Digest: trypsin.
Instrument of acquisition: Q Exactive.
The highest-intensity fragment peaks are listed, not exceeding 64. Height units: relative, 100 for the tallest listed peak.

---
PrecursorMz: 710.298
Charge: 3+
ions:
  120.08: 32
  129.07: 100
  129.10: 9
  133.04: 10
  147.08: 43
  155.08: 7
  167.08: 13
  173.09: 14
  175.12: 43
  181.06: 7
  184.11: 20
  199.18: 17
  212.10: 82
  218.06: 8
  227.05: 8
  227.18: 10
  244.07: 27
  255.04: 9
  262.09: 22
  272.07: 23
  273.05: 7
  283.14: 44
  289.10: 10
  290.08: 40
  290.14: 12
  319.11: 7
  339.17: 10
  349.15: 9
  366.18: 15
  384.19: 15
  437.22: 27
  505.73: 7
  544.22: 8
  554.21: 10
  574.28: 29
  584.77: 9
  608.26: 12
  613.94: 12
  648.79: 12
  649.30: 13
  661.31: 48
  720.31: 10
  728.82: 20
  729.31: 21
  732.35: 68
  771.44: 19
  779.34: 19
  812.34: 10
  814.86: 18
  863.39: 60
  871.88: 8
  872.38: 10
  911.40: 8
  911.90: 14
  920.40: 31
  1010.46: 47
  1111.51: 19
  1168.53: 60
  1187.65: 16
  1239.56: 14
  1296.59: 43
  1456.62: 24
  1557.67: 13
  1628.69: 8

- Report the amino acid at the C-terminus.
  Arginine, R.

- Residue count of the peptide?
  19 residues.

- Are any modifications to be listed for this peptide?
  Yes, it is modified: carbamidomethylation on C2 and carbamidomethylation on C7.

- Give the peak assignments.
  175.12 y1; 290.14 y2; 437.22 y3; 574.28 y4; 661.31 y5; 732.35 y6; 863.39 y7; 1010.46 y8; 505.73 y8++; 1111.51 y9; 1168.53 y10; 584.77 y10++; 1239.56 y11; 1296.59 y12; 648.79 y12++; 1456.62 y13; 728.82 y13++; 1557.67 y14; 779.34 y14++; 1628.69 y15; 814.86 y15++; 871.88 y16++; 920.40 y17++; 613.94 y17+++; 290.08 b2; 720.31 y13-NH3++; 911.40 y17-H2O++; 911.90 y17-NH3++; 272.07 b2-H2O; 554.21 b5-H2O; 262.09 a2; 129.07 internal GA; 155.08 internal AT-H2O; 173.09 internal AT; 184.11 internal PN-CO; 212.10 internal PN; 218.06 internal C[Carbamidomethyl]G; 283.14 internal PNA; 289.10 internal C[Carbamidomethyl]GA; 319.11 internal TC[Carbamidomethyl]G; 384.19 internal PNAT; 544.22 internal PNATC[Carbamidomethyl]; 120.08 Imm-F; 133.04 Imm-C(cam); 729.31 y13++ isotope; 872.38 y16++ isotope

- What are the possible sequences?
  EC[Carbamidomethyl]PNATC[Carbamidomethyl]GAGTFMASHFDR, 99%